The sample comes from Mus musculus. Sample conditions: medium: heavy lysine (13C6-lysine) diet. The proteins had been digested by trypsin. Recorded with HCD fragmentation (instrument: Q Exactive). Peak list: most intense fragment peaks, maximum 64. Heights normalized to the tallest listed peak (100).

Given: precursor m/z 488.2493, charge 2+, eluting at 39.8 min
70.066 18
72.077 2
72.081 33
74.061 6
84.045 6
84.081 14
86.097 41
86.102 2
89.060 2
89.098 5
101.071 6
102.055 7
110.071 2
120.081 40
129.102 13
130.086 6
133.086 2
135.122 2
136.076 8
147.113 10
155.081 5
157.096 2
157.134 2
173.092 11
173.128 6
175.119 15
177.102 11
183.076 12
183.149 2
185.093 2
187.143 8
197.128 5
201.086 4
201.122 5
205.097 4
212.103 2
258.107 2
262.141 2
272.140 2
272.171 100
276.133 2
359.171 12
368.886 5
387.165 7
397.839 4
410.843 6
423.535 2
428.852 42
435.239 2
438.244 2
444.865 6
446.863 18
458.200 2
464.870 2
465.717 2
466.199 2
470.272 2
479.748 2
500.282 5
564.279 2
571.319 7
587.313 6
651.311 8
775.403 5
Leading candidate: EAGFALDPR
Match confidence: 0.99
PTMs: none | Formula: C43H66N12O14 | Mass error: +1.9 ppm | Intensity explained: 51% | Residues the ladder does not order: E1-A2, L6-D7
Fragment matches:
175.119 → y1
272.171 → y2
500.282 → y4
571.319 → y5
775.403 → y7
201.086 → b2
258.107 → b3
183.076 → b2-H2O
387.165 → b4-H2O
458.200 → b5-H2O
102.055 → a1
173.092 → a2
177.102 → int GF-CO
205.097 → int GF
276.133 → int AGF
70.066 → imm(P)
84.045 → imm(E-H2O)
86.097 → imm(L/I)
120.081 → imm(F)